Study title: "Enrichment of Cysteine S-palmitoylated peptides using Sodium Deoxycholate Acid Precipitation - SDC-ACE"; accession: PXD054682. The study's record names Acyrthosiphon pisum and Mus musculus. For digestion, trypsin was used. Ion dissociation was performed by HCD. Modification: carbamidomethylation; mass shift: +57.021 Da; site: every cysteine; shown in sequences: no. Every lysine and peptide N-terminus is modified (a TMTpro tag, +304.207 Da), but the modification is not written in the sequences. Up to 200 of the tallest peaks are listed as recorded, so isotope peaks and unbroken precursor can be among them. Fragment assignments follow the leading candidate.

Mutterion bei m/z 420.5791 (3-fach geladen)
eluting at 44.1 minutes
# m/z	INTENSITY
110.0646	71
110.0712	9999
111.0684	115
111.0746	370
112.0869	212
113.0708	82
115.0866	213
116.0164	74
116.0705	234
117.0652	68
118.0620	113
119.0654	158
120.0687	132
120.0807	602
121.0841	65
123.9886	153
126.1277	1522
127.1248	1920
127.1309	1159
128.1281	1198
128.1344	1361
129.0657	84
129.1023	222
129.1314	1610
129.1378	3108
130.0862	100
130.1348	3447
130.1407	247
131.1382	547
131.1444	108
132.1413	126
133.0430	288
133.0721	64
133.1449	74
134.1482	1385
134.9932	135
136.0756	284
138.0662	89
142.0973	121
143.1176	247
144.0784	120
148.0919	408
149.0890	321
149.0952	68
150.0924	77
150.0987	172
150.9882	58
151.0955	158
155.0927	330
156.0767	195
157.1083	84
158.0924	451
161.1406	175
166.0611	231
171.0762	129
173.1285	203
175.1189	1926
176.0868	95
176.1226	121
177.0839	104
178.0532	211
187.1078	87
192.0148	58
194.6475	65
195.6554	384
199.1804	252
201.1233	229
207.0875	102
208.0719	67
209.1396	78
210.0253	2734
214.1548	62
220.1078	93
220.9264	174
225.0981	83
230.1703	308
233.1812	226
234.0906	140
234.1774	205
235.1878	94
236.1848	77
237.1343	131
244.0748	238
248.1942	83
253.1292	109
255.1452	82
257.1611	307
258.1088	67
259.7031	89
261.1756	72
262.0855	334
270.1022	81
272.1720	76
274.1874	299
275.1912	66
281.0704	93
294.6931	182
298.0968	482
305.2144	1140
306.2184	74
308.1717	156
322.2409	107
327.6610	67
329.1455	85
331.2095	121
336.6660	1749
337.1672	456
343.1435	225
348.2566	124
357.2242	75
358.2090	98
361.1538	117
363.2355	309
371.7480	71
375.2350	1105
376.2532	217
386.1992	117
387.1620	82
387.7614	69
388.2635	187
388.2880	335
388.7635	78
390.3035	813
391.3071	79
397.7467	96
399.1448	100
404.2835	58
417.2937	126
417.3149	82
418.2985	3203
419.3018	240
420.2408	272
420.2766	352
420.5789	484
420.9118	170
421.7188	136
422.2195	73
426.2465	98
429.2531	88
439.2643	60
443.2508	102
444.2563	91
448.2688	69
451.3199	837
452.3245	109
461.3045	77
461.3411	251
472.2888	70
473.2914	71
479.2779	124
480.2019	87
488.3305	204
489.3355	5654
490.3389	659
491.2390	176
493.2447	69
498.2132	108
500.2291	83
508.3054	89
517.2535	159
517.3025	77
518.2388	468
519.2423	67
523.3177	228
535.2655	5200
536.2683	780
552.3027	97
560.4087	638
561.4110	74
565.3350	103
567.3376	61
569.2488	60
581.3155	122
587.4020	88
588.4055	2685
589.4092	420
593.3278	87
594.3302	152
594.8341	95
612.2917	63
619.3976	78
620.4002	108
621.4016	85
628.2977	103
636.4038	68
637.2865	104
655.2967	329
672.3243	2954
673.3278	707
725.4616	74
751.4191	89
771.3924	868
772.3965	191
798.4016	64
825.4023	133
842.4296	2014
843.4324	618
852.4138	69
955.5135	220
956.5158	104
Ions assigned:
- y1 +R, 175.1189
- y2 +V, 274.1874
- y3 +T, 375.2350
- y4 +C, 535.2655
- y5 +H, 672.3243
- y5(2+), 336.6660
- y6 +V, 771.3924
- y6(2+), 386.1992
- y7 +A, 842.4296
- b1 +I, 418.2985
- b2 +A, 489.3355
- b3 +V, 588.4055
- b4 +H, 725.4616
- b4(2+), 363.2355
- b5(2+) +C, 443.2508
- y1-H2O, 157.1083
- y1-NH3, 158.0924
- y2-NH3, 257.1611
- y3-H2O, 357.2242
- y3-NH3, 358.2090
- y4-H2O, 517.2535
- y4-NH3, 518.2388
- y5-NH3, 655.2967
- y5-H2O(2+), 327.6610
- y7-NH3, 825.4023
- a1, 390.3035
- a2, 461.3411
- a3, 560.4087
- prec(3+), 420.5789
- TV-CO internal, 173.1285
- TV internal, 201.1233
- VH-CO internal, 209.1396
- CT-CO internal, 234.0906
- VH internal, 237.1343
- CT-H2O internal, 244.0748
- CT internal, 262.0855
- HC-CO internal, 270.1022
- HC internal, 298.0968
- AVH internal, 308.1717
- CTV-H2O internal, 343.1435
- CTV internal, 361.1538
- HCT internal, 399.1448
- VHCT internal, 498.2132
- Imm-H, 110.0712
- Imm-R-NH3, 112.0869
- Imm-C(cam), 133.0430
- intact tag, 305.2144
- reporter ion, 126.1277
- reporter ion, 127.1248
- reporter ion, 127.1309
- reporter ion, 128.1281
- reporter ion, 128.1344
- reporter ion, 129.1314
- reporter ion, 129.1378
- reporter ion, 130.1348
- reporter ion, 130.1407
- reporter ion, 131.1382
- reporter ion, 131.1444
- reporter ion, 132.1413
- reporter ion, 133.1449
- reporter ion, 134.1482
- Imm-H+i, 111.0746
- y1+i, 176.1226
- y2+i, 275.1912
- intact tag+i, 306.2184
- y5(2+)+i, 337.1672
- a1+i, 391.3071
- b1+i, 419.3018
- prec(3+)+i, 420.9118
- b2+i, 490.3389
- y4-NH3+i, 519.2423
- y4+i, 536.2683
- a3+i, 561.4110
- b3+i, 589.4092
- y5+i, 673.3278
- y6+i, 772.3965
- y7+i, 843.4324
Top hit: IAVHCTVR, 0.99
Molecular formula: C48[13C]7H95N15[15N]2O14S; Theoretical neutral mass: 1258.7141 Da; Explained intensity: 78%; Cleavages seen: 7 of 7; Order not fixed by the main ion series: none